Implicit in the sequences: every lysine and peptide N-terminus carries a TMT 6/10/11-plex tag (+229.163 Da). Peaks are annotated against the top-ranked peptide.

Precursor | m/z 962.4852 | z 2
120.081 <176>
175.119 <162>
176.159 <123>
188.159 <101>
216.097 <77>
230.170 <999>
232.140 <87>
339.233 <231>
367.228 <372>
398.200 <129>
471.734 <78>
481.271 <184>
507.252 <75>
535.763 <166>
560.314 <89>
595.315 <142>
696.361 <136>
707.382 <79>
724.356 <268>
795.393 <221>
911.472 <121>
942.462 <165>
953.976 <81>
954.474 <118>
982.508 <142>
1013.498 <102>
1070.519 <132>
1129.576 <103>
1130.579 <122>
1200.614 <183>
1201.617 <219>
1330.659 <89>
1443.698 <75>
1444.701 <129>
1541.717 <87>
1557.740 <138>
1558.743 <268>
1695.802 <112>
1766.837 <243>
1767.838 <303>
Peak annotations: [(175.12, "y1 +R"), (232.14, "y2 +G"), (560.31, "y5 +SQI"), (707.38, "y6 +F"), (911.47, "y8 +GF"), (982.51, "y9 +A"), (1129.58, "y10 +F"), (1200.61, "y11 +A"), (1443.70, "y13 +NE"), (1557.74, "y14 +N"), (367.23, "b1 +H"), (481.27, "b2 +N"), (595.32, "b3 +N"), (724.36, "b4 +E"), (795.39, "b5 +A"), (942.46, "b6 +F"), (1013.50, "b7 +A"), (507.25, "b7^2+"), (1070.52, "b8 +G"), (535.76, "b8^2+"), (339.23, "a1"), (696.36, "a4"), (953.98, "parent-NH3^2+"), (216.10, "internal SQ"), (120.08, "immonium F"), (230.17, "intact tag"), (954.47, "parent-NH3^2+ iso1"), (1130.58, "y10 iso1"), (1201.62, "y11 iso1"), (1444.70, "y13 iso1")]
Plausible peptides: {"HNNEAFAGFFSQIGR": "99%"}
Mods: only the fixed ones | Chemical formula: C84[13C]4H127N24[15N]O24 | Theoretical neutral mass: 1922.9590 Da | Precursor mass error: -1.7 ppm | Cleavages seen: 12 of 14 | Protein match: Protein NipSnap (Nipsnap, Q9VXK0) | Species: Drosophila melanogaster | Residues whose order the peaks leave open: S11-I13

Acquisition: organism=Drosophila melanogaster. Thoraces (50 per sample) homogenised in 8 M urea, LysC/trypsin digestion, TMT 10-plex labelling, pooled, basic pH reverse-phase fractionation, acidic pH C18 nanoLC-MS/MS on Orbitrap Fusion, data-dependent HCD. Conditions of this sample: run type: fraction series; strain: w1118; material: thorax (skeletal muscle), male; mixed conditions: age 1 week and 8 weeks; fraction: 3. The peptides result from digestion with trypsin. How were the spectra acquired? On Orbitrap Fusion, using HCD.